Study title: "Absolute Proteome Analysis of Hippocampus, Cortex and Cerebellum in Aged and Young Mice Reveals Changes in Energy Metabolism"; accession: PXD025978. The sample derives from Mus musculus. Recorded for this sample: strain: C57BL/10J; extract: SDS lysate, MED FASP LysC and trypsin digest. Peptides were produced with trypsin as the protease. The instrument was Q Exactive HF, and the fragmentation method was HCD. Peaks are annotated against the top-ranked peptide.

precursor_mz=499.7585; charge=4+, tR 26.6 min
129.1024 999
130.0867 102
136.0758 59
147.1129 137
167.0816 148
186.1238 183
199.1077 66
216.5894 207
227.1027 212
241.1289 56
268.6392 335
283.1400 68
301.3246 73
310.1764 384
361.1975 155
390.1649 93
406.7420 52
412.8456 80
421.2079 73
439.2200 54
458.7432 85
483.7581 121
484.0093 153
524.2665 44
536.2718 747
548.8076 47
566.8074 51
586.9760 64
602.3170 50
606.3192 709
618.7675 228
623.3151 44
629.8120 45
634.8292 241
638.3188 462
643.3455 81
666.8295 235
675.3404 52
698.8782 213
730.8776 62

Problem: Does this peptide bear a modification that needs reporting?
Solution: The answer is yes: oxidation on M6.

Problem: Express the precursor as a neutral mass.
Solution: The calculation (m/z − 1.00728) × 4 returns 1995.005 Da.

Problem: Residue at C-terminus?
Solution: The residue is lysine (K).

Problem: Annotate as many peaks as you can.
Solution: {"y_1-H2O+": 129.1024, "y_1-NH3+": 130.0867, "imm. Y": 136.0758, "y_1+": 147.1129, "b_3++": 186.1238, "int. PE-CO": 199.1077, "int. PE": 227.1027, "b_2-NH3+": 241.1289, "y_4++": 268.6392, "y_2+": 310.1764, "y_6++": 361.1975, "int. PEY": 390.1649, "y_3-H2O+": 421.2079, "y_3+": 439.2200, "b_7++": 458.7432, "prec-CH4SO++++": 483.7581, "prec-CH4SO++++ iso1": 484.0093, "b_8++": 524.2665, "y_4+": 536.2718, "b_10-NH3++": 629.8120, "b_10++": 638.3188, "b_11++": 666.8295, "b_12++": 730.8776}

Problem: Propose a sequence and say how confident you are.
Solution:
1. TRIQNM(ox)RMIDGKPEYK [85%]
2. TRIQNMRM(ox)IDGKPEYK [15%]

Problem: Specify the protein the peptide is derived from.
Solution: Mitochondrial 2-oxoglutarate/malate carrier protein (Slc25a11, Q9CR62), residues 245 to 260.

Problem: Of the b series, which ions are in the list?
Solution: b3, b7, b8, b10, b11 and b12.

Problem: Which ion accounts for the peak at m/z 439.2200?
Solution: m/z 439.2200 corresponds to y_3+, i.e. the last 3 residues (EYK), charge 1+.

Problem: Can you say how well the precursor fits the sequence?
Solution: Calculation gives m/z 499.7580, hence an error of +0.9 ppm.